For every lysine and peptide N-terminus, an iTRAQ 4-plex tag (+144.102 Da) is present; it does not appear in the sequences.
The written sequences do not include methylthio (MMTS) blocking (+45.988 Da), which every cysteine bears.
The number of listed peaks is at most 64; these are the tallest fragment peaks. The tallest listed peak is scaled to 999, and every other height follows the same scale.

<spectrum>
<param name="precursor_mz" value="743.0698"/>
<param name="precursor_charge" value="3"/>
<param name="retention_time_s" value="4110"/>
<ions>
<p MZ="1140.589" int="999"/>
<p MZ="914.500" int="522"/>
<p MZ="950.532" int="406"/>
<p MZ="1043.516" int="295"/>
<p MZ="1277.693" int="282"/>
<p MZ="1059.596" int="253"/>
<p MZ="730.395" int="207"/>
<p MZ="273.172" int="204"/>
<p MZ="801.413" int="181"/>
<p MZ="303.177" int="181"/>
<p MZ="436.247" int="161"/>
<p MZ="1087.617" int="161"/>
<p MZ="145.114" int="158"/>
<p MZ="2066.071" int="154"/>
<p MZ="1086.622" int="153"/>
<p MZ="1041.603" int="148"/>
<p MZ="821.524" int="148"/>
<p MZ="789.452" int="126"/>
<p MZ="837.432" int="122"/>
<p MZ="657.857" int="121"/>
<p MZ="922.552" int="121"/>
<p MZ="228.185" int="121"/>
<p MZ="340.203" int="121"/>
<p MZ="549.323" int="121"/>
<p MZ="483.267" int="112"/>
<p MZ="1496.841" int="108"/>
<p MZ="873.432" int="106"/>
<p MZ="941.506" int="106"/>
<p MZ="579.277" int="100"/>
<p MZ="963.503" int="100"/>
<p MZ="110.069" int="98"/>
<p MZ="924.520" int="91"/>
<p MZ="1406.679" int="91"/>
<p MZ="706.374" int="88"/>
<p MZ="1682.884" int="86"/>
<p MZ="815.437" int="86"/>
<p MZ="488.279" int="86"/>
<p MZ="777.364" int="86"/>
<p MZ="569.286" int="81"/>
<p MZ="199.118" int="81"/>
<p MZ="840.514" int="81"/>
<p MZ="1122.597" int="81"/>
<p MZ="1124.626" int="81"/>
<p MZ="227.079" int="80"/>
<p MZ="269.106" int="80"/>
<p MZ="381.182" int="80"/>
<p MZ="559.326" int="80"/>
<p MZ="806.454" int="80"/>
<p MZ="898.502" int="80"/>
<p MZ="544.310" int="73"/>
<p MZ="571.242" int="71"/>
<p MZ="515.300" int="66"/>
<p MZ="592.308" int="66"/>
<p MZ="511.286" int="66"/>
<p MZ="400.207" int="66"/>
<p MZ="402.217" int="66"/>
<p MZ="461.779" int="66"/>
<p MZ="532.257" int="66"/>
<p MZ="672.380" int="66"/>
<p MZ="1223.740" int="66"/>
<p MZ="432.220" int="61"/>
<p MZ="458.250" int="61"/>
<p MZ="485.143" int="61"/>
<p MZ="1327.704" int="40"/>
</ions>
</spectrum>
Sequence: QYLKEHPELAANIEQR
ID confidence: confident
Other possibilities: none close
Modifications: only the fixed ones
Elemental formula: C93[13C]6H159N27[15N]2O29
Calculated mass: 2226.2001 Da
Precursor mass error: -5.6 ppm
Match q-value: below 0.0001
Protein: Protein RecA (recA, B5EQ47)
Protein's organism: Acidithiobacillus ferrooxidans
Neutral mass: 2226.188 Da
What each peak is: H immonium = 110.069; b1 = 273.172; y2 = 303.177; y3 = 432.220; b6++ = 544.310; b3 = 549.323; y6 = 730.395; y7 = 801.413; b4 = 821.524; b13++ = 898.502; y8 = 914.500; b6 = 1087.617; y10-H2O = 1122.597; y10 = 1140.589; y12 = 1406.679; b12 = 1682.884

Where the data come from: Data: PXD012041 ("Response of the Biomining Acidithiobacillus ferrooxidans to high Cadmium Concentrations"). The analysed material came from Acidithiobacillus ferrooxidans ATCC 53993. Sample conditions: strain: ATCC 53993; material: cells; itraq mix: control (114), adapted to 100 mM CdSO4 (115), 60 min shock in 75 mM CdSO4 (116). Proteolysis: trypsin. Data were collected on TripleTOF 5600.